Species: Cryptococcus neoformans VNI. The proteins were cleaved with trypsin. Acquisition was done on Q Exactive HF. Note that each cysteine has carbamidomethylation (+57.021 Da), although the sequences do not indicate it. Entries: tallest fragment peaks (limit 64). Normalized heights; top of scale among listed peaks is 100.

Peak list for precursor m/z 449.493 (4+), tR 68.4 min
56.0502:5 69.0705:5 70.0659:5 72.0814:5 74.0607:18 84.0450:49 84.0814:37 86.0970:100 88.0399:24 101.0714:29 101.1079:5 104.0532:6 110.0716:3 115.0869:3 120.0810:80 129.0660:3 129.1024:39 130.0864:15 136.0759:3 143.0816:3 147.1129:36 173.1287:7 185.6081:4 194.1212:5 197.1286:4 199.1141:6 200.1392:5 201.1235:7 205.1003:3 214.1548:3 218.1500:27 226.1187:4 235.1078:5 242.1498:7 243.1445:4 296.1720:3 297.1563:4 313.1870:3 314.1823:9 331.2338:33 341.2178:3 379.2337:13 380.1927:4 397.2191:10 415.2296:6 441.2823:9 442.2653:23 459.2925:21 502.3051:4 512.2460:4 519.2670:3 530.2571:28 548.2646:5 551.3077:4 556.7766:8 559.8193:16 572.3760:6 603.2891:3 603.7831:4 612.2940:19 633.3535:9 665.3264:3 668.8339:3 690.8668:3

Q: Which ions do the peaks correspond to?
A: 147.1129 [y1], 74.0607 [y1++], 218.1500 [y2], 331.2338 [y3], 459.2925 [y4], 572.3760 [y5], 502.3051 [y8++], 559.8193 [y9++], 633.3535 [y10++], 690.8668 [y11++], 243.1445 [b2], 314.1823 [b3], 415.2296 [b4], 530.2571 [b5], 548.2646 [b9++], 612.2940 [b10++], 668.8339 [b11++], 129.1024 [y1-H2O], 130.0864 [y1-NH3], 200.1392 [y2-H2O], 201.1235 [y2-NH3], 441.2823 [y4-H2O], 442.2653 [y4-NH3], 551.3077 [y9-NH3++], 226.1187 [b2-NH3], 296.1720 [b3-H2O], 297.1563 [b3-NH3], 397.2191 [b4-H2O], 199.1141 [b4-H2O++], 512.2460 [b5-H2O], 603.2891 [b10-H2O++], 603.7831 [b10-NH3++], 101.1079 [a1], 214.1548 [int. QI-CO], 242.1498 [int. QI], 313.1870 [int. QLA], 84.0450 [imm Q-NH3], 84.0814 [imm K-NH3], 86.0970 [imm L/I], 88.0399 [imm D], 101.0714 [imm Q], 120.0810 [imm F]

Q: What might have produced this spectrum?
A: KNATDFDRFQIQLAK (secure)

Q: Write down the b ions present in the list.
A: b2, b3, b4, b5, b9, b10 and b11.

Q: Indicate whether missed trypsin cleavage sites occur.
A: 2, after K1 and R8.

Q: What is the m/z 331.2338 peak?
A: Ion: y3. m/z: 331.2338. Corresponds to the last 3 residues (LAK), charge 1+.

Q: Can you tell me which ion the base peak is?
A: m/z 86.0970 represents imm L/I, namely the immonium ion of leucine or isoleucine.